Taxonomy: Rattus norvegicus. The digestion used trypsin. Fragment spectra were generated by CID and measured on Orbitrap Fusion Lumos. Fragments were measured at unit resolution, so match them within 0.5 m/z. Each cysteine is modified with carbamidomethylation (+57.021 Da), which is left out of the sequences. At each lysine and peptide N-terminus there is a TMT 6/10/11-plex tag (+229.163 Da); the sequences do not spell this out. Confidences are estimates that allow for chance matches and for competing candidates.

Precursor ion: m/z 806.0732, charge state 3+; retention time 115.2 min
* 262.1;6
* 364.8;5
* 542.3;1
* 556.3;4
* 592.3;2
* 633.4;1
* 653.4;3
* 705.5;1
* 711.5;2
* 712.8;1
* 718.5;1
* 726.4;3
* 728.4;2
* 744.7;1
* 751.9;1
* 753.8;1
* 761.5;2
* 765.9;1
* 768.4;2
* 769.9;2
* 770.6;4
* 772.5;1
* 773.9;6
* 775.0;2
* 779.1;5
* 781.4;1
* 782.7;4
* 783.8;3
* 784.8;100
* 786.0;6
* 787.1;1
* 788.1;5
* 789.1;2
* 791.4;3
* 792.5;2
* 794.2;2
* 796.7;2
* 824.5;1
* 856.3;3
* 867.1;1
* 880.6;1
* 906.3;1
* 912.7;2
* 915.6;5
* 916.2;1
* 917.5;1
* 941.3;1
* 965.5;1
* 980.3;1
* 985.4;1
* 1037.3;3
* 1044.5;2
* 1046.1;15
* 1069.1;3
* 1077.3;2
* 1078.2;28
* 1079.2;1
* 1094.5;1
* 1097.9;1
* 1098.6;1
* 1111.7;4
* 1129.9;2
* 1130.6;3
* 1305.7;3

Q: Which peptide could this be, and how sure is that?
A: LNRDPTGQPGGELM[Oxidation]LGGTDSR [99%]

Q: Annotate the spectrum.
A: y2 (262.1) | b4^2 (364.8) | y6 (592.3) | b12^2 (726.4) | b4 (728.4) | b19-H2O^2 (1069.1) | b19^2 (1078.2) | b8 (1111.7)

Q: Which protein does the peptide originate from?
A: Cathepsin D (Ctsd, P24268), residues 228 to 248.

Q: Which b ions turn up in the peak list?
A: b4, b8, b12 and b19.